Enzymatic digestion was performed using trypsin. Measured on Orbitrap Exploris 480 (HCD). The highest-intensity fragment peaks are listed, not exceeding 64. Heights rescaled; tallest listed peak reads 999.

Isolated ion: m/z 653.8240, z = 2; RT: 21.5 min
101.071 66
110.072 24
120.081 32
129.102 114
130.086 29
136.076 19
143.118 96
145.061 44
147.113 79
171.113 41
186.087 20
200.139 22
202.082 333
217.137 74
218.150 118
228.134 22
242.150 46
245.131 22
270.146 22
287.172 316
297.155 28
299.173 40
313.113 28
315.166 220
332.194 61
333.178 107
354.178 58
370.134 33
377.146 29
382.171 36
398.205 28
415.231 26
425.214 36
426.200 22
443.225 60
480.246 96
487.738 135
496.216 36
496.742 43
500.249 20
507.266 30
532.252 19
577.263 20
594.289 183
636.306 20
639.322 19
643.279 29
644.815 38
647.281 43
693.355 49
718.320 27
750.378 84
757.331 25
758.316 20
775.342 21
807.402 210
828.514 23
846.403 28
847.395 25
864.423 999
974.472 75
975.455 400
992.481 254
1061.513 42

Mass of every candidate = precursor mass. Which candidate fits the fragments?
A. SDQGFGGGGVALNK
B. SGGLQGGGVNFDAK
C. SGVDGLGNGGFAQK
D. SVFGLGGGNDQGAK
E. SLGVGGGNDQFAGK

Which one? B, SGGLQGGGVNFDAK.

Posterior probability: 99%
Fragment annotation: 101.071 (Imm-Q), 120.081 (Imm-F), 129.102 (y_1-H2O), 130.086 (y_1-NH3), 143.118 (internal GL-CO), 145.061 (b_2), 147.113 (y_1), 171.113 (internal GL), 186.087 (internal QG), 200.139 (y_2-H2O), 202.082 (b_3), 218.150 (y_2), 228.134 (internal GGL), 242.150 (internal LQ), 287.172 (a_4), 297.155 (b_4-H2O), 299.173 (internal GLQ), 315.166 (b_4), 333.178 (y_3), 377.146 (internal NFD), 415.231 (a_5), 425.214 (b_5-H2O), 426.200 (b_5-NH3), 443.225 (b_5), 480.246 (y_4), 487.738 (y_10-H2O^2), 496.742 (y_10^2), 500.249 (b_6), 577.263 (y_5-NH3), 594.289 (y_5), 644.815 (prec-H2O^2), 693.355 (y_6), 750.378 (y_7), 807.402 (y_8), 846.403 (y_9-H2O), 847.395 (y_9-NH3), 864.423 (y_9), 974.472 (b_11), 975.455 (y_10-NH3), 992.481 (y_10)